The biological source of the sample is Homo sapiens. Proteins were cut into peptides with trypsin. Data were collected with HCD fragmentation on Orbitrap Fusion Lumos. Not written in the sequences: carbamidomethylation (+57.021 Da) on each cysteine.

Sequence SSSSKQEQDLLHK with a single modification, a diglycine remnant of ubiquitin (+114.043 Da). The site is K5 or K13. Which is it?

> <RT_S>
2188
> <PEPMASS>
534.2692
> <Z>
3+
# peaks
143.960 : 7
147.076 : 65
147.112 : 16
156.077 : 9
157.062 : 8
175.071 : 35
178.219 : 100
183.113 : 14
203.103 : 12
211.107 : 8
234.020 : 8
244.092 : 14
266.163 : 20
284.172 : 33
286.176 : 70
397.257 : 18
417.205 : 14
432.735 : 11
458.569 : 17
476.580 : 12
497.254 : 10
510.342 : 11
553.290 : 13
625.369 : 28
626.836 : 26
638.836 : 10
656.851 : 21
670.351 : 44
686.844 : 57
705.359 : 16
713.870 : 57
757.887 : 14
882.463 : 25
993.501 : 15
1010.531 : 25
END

Looking at y2 at 284.172, y5 at 625.369 and y8 at 1010.531, the match is with K5, not with K13. The peptide is SSSSK(gg)QEQDLLHK, with the modification on K5.

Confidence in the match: very strong
Ions assigned: [(147.076, "a2"), (147.112, "y1"), (157.062, "b2-H2O"), (175.071, "b2"), (244.092, "b3-H2O"), (266.163, "y2-H2O"), (284.172, "y2"), (397.257, "y3"), (432.735, "y7-H2O++"), (497.254, "y8-NH3++"), (510.342, "y4"), (625.369, "y5"), (626.836, "y9++"), (670.351, "y10++"), (705.359, "y11-NH3++"), (713.870, "y11++"), (882.463, "y7"), (993.501, "y8-NH3"), (1010.531, "y8")]